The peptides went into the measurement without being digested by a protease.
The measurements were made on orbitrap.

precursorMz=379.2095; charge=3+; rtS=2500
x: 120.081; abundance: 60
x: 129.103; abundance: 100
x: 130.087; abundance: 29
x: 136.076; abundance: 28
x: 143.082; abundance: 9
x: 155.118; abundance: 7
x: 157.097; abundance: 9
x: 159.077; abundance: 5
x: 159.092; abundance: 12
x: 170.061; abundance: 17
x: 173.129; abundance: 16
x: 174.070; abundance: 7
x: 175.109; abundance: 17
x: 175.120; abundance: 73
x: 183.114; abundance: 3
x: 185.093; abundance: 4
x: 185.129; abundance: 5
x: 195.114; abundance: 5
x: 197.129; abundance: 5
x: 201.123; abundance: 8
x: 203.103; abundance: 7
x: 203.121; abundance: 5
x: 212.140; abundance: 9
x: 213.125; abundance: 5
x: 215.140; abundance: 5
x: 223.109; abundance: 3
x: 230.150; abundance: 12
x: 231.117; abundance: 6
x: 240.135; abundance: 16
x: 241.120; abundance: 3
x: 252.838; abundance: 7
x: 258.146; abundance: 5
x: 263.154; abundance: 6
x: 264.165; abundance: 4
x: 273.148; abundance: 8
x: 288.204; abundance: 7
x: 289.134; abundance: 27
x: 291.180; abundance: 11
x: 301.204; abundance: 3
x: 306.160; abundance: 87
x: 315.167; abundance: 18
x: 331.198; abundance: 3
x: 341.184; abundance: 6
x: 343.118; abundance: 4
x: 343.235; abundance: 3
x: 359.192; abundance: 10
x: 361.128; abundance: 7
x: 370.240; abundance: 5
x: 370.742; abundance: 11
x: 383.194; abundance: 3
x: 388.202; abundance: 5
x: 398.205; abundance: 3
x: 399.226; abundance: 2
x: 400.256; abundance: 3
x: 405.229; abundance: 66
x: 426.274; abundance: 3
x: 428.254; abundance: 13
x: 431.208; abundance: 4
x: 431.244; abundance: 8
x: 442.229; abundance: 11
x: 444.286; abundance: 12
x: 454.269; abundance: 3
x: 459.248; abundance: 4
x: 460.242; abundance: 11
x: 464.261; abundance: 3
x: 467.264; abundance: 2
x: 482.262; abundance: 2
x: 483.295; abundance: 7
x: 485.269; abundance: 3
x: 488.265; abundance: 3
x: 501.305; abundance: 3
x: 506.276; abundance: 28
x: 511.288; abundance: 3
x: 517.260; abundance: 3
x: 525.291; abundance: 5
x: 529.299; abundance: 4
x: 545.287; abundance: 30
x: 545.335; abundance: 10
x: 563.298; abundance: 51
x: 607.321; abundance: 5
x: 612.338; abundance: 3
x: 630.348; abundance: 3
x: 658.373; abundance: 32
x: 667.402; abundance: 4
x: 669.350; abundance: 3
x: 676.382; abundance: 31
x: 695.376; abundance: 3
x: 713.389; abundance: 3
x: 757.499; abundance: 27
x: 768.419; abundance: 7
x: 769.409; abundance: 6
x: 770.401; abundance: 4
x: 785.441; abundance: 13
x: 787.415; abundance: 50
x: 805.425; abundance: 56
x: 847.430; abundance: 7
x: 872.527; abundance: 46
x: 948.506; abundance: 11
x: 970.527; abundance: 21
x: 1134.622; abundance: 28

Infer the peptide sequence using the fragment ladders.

A precursor at m/z 379.2095 with charge 3+ means a neutral mass of 1134.607 Da.

y ions, from the C-terminus, starting at water plus a proton (19.018):
y1 175.120: +156.102 = R
y2 306.160: +131.040 = M
y3 405.229: +99.069 = V
y4 506.276: +101.047 = T
y5 563.298: +57.022 = G
y6 676.382: +113.084 = L/I
y7 805.425: +129.043 = E
Between the last y ion and the whole peptide (MH+): 330.19 = a stretch of undetermined residues

b series (read from the N-terminus; start 1.007, a proton):
b2 203.103: +202.096 = a gap (could be A + M, or C + V, or T + T, in either order)
b3 331.198: +128.095 = K
b4 460.242: +129.044 = E
b6 630.348: +170.106 = a gap (could be A + V, or G + L/I, in either order)

These singly charged ions give only part of the sequence: [gap 202.096]KELGTVMR. L = Leu or Ile.

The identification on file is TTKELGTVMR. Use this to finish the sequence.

202.096 = TT (calculated 202.095)
Whole peptide: calculated 1134.607 Da, measured 1134.607.

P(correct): 0.99
Annotation: 175.12 y1, 306.16 y2, 405.23 y3, 203.12 y3++, 506.28 y4, 563.30 y5, 676.38 y6, 805.43 y7, 467.26 y8++, 203.10 b2, 331.20 b3, 460.24 b4, 630.35 b6, 289.13 y2-NH3, 388.20 y3-NH3, 488.27 y4-H2O, 545.29 y5-H2O, 273.15 y5-H2O++, 658.37 y6-H2O, 787.42 y7-H2O, 185.09 b2-H2O, 157.10 b3-H2O++, 442.23 b4-H2O, 612.34 b6-H2O, 713.39 b7-H2O, 175.11 a2, 159.08 int GT, 173.13 int TV-CO, 183.11 int TV-H2O, 201.12 int TV, 212.14 int TK-H2O, 230.15 int TK, 231.12 int VM, 240.14 int KE-H2O, 258.15 int KE, 341.18 int TKE-H2O, 359.19 int TKE, 428.25 int KELG